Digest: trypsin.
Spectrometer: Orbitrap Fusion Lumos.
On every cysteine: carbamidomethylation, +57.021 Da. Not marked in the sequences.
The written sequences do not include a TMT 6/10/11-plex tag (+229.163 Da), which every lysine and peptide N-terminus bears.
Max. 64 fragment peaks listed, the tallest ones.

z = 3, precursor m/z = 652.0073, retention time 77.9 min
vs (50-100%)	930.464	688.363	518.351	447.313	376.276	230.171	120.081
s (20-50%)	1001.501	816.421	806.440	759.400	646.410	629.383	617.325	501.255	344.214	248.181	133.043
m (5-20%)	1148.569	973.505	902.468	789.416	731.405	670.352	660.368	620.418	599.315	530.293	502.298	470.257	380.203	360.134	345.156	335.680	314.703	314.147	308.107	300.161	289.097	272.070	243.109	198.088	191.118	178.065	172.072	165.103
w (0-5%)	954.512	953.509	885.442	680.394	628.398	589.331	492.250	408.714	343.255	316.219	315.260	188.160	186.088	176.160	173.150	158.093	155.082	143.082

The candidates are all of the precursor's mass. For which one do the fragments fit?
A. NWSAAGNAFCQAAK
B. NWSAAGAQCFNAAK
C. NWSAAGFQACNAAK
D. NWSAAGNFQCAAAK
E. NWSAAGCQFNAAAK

NWSAAGNAFCQAAK, candidate A. Match counts for b and y ions: 15 for A, 10 for B, 9 for C, 10 for D and 9 for E.

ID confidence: 99%
Peaks accounted for: immonium F = 120.08 | immonium C(cam) = 133.04 | internal AA = 143.08 | internal NA-CO = 158.09 | internal GN = 172.07 | internal NA = 186.09 | intact tag = 230.17 | internal AGN = 243.11 | internal CQ = 289.10 | internal FC = 308.11 | internal AAGN = 314.15 | a1 = 316.22 | b1 = 344.21 | internal WSA = 345.16 | internal CQA = 360.13 | y1 = 376.28 | y2 = 447.31 | a2 = 502.30 | y3 = 518.35 | b2 = 530.29 | a3 = 589.33 | b3-H2O = 599.32 | b3 = 617.33 | y4-H2O = 628.40 | y4-NH3 = 629.38 | y4 = 646.41 | a4 = 660.37 | b4-H2O = 670.35 | b4 = 688.36 | a5 = 731.41 | b5 = 759.40 | y5-NH3 = 789.42 | y5 = 806.44 | b6 = 816.42 | a7 = 902.47 | b7 = 930.46 | y6 = 953.51 | y6 M+1 = 954.51 | a8 = 973.51 | b8 = 1001.50 | b9 = 1148.57